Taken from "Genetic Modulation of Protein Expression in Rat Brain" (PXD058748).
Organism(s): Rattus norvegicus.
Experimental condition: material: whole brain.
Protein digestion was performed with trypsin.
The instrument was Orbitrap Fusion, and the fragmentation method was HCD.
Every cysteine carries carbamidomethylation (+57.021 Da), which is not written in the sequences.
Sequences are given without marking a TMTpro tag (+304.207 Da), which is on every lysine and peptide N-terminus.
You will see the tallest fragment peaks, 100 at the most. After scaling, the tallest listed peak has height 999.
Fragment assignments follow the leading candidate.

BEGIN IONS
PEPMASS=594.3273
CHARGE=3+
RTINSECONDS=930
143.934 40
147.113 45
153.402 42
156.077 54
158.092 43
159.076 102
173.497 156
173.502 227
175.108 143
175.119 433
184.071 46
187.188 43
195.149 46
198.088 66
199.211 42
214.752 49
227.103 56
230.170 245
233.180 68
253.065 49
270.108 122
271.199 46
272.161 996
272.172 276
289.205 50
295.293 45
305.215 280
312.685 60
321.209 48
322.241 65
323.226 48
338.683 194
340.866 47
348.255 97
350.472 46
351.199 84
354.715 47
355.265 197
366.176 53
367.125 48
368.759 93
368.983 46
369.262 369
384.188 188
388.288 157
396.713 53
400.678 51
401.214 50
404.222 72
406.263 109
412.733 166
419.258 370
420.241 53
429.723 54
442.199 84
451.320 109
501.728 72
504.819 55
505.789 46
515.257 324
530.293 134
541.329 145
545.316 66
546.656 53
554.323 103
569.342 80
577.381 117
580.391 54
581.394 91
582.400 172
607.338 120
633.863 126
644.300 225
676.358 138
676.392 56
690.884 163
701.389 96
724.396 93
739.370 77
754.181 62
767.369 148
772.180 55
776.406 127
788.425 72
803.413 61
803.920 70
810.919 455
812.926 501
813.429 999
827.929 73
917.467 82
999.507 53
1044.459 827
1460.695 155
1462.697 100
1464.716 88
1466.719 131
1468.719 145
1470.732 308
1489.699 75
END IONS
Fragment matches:
m/z 1044.459: y10
m/z 175.119: y1
m/z 369.262: b1²⁺
m/z 515.257: y5
m/z 305.215: whole tag
m/z 644.300: y6
m/z 384.188: y3-NH3
m/z 690.884: b8²⁺
m/z 633.863: b6²⁺
m/z 569.342: b5²⁺
m/z 504.819: b4²⁺
m/z 401.214: y3
m/z 158.092: y1-NH3
Proposed sequence: KPSSEEGGPER
Confidence: 99%
Alternatives: -
PTMs: only the fixed ones
Calculated monoisotopic mass: 1779.9612 Da
Mass error: -0.6 ppm
Bonds covered: 6 of 10
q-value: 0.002
Protein's organism: Rattus norvegicus
Precursor neutral mass: 1779.960 Da
Stretches of unproven order: P2-S4, P9-E10